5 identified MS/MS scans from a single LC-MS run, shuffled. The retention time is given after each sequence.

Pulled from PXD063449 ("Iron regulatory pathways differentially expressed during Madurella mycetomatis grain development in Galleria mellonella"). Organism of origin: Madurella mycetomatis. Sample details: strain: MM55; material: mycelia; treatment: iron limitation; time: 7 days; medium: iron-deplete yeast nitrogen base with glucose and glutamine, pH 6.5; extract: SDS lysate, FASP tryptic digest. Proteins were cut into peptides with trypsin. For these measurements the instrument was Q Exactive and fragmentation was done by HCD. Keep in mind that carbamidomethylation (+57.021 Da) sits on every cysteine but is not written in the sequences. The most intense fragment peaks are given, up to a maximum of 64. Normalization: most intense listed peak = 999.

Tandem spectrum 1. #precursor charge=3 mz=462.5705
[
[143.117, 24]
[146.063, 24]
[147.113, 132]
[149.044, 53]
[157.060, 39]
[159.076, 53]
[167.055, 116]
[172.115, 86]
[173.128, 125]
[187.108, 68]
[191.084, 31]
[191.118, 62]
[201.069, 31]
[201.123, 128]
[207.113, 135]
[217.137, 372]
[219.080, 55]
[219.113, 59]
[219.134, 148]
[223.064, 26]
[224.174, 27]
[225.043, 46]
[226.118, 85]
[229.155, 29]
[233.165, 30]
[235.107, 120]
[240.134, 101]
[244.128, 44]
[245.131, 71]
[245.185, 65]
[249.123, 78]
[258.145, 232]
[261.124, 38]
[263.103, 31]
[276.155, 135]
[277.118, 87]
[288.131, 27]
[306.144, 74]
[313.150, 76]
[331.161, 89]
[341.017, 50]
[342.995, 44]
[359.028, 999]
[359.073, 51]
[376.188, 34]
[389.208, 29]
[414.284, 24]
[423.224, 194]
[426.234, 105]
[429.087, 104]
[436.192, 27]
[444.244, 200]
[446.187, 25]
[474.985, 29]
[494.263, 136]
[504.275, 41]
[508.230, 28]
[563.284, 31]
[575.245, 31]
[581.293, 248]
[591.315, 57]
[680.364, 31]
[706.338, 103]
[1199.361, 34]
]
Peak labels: {"147.113": "y1", "258.145": "y2-H2O", "276.155": "y2", "306.144": "internal-SAF", "313.150": "b3-H2O", "331.161": "b3", "376.188": "internal-IFD", "423.224": "y3", "426.234": "b4-H2O", "444.244": "b4", "494.263": "y4", "563.284": "y5-H2O", "581.293": "y5", "591.315": "b5", "680.364": "y6", "706.338": "b6"}
Leading candidate: SDKIFDVSAFEK
Match confidence: 0.99
Retention time: 48.0 min

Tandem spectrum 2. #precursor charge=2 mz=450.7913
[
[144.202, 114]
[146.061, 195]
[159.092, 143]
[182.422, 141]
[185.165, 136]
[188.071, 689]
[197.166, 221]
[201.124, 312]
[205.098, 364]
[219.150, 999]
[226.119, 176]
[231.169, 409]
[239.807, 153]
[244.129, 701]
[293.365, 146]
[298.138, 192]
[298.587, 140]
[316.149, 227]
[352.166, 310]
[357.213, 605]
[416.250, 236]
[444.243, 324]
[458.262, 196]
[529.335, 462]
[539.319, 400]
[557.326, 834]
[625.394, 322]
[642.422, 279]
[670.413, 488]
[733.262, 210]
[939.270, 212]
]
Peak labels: {"226.119": "b2-H2O", "231.169": "y2", "244.129": "b2", "298.138": "internal-DTV-H2O", "316.149": "internal-DTV", "416.250": "a4", "444.243": "b4", "529.335": "a5", "539.319": "b5-H2O", "557.326": "b5", "670.413": "b6"}
Leading candidate: KDTVLIVL
Match confidence: 0.95
Retention time: 56.7 min

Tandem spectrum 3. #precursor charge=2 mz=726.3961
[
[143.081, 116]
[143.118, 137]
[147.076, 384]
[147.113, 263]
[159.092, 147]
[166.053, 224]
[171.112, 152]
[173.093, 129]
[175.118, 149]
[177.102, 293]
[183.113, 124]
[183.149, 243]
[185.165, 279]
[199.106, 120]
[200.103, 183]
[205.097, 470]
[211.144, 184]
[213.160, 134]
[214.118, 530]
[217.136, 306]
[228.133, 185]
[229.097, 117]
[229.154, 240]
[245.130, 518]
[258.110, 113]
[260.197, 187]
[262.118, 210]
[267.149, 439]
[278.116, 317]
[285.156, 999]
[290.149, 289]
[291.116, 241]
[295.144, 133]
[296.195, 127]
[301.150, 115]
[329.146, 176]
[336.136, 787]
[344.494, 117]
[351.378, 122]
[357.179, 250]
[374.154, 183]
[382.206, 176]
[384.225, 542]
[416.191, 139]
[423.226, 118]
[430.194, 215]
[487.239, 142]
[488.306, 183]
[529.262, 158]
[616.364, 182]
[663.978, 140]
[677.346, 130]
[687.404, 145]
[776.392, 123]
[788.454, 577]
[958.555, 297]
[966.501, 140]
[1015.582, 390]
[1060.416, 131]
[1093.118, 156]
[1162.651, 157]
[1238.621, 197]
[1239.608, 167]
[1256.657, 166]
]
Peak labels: {"143.081": "b2", "147.113": "y1", "260.197": "y2", "290.149": "b3", "488.306": "y4", "616.364": "y5", "687.404": "y6", "788.454": "y7", "958.555": "y9", "1015.582": "y10", "1162.651": "y11"}
Leading candidate: AAFFGGITAQEVLK
Match confidence: 0.99
Retention time: 64.4 min

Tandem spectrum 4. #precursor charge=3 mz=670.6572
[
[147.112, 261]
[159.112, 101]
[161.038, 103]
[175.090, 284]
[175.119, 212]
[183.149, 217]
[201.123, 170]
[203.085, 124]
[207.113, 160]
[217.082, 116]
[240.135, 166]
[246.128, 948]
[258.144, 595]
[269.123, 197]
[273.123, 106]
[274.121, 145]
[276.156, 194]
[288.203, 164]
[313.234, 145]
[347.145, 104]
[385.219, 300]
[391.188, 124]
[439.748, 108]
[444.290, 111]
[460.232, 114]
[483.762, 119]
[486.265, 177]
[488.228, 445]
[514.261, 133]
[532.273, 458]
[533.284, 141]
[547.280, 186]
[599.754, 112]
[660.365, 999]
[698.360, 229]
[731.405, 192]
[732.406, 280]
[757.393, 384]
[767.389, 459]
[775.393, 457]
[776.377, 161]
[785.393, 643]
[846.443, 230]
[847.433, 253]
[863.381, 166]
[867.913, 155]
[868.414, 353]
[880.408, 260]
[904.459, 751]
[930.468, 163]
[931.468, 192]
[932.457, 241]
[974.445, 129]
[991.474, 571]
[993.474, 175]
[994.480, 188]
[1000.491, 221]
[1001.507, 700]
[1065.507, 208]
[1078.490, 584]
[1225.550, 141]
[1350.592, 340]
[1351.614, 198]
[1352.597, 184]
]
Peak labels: {"147.112": "y1", "175.090": "a2", "201.123": "internal-IS", "203.085": "b2", "217.082": "internal-SE", "258.144": "y2-H2O", "276.156": "y2", "385.219": "internal-DIR", "391.188": "y3", "460.232": "a4", "488.228": "b4", "514.261": "internal-EDIR", "532.273": "internal-PISFS", "547.280": "y4", "660.365": "y5", "698.360": "b6", "757.393": "y6-H2O", "767.389": "b7-H2O", "775.393": "y6", "785.393": "b7", "867.913": "b15++", "904.459": "y15++", "932.457": "b8", "974.445": "y8-NH3", "991.474": "y8", "1001.507": "b9-H2O", "1078.490": "y9", "1225.550": "y10", "1350.592": "b12"}
Leading candidate: AMERPISFSSEDIRDEK
Match confidence: 0.99
Retention time: 28.7 min

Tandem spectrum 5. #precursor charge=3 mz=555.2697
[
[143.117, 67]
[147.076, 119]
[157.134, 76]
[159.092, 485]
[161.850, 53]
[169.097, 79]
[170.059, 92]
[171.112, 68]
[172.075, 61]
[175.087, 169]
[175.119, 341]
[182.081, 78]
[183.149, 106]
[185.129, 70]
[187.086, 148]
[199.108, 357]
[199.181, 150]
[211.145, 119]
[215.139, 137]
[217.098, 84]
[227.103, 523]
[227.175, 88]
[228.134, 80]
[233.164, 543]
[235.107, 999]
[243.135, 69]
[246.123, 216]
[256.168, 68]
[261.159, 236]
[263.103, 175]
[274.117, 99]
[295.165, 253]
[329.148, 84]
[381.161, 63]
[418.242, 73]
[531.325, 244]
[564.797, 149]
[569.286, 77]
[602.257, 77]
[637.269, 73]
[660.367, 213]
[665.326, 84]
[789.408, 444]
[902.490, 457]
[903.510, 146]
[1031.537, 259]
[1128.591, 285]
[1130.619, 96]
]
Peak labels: {"159.092": "Imm-W", "175.119": "y1", "199.108": "internal-PE-CO", "215.139": "internal-EI-CO", "227.103": "internal-PE", "235.107": "a2", "243.135": "internal-EI", "246.123": "internal-SW-CO", "263.103": "b2", "274.117": "internal-SW", "418.242": "y3", "531.325": "y4", "564.797": "y9++", "660.367": "y5", "789.408": "y6", "902.490": "y7", "1031.537": "y8", "1128.591": "y9"}
Leading candidate: DFSWPEIEELKDR
Match confidence: 0.99
Retention time: 64.0 min